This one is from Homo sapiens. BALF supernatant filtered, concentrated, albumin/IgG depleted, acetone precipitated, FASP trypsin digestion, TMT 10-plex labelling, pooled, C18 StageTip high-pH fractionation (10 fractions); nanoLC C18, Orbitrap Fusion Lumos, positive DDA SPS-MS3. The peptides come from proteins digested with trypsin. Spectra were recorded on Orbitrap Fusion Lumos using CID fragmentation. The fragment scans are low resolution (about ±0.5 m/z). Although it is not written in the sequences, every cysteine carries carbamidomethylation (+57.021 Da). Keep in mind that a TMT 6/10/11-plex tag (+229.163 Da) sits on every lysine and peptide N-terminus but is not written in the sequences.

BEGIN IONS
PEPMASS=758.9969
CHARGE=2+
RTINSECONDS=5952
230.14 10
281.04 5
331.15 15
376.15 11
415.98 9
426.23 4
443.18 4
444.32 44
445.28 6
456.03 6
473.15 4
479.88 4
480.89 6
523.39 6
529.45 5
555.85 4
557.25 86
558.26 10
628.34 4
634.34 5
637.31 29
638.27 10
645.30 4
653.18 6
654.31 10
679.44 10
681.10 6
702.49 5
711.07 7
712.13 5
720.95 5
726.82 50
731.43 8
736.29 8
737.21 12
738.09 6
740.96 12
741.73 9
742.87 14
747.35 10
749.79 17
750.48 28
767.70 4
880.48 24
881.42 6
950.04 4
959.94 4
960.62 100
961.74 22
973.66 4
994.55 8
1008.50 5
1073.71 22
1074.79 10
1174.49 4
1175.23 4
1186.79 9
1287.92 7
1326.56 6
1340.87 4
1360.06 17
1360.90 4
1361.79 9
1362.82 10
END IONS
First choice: TILPLINFK
Est. probability: 99%
Other possibilities: n/a
PTMs: only the fixed ones; Mass error: -0.1 ppm; Explained intensity: 57%; Protein: 1-phosphatidylinositol 4,5-bisphosphate phosphodiesterase gamma-2 (PLCG2, P16885); Location: 168-176; Species: Homo sapiens; Precursor neutral mass: 1515.979 Da
Fragment annotation: b1 at 331.15; y1 at 376.15; b2-H2O at 426.23; b2 at 444.32; b2 M+1 at 445.28; y6²⁺ at 480.89; y2 at 523.39; a3 at 529.45; b3 at 557.25; b3 M+1 at 558.26; y3 at 637.31; y3 M+1 at 638.27; b4 at 654.31; precursor-H2O²⁺ at 749.79; b6 at 880.48; b6 M+1 at 881.42; y6 at 960.62; y6 M+1 at 961.74; b7 at 994.55; y7 at 1073.71; y7 M+1 at 1074.79; y8 at 1186.79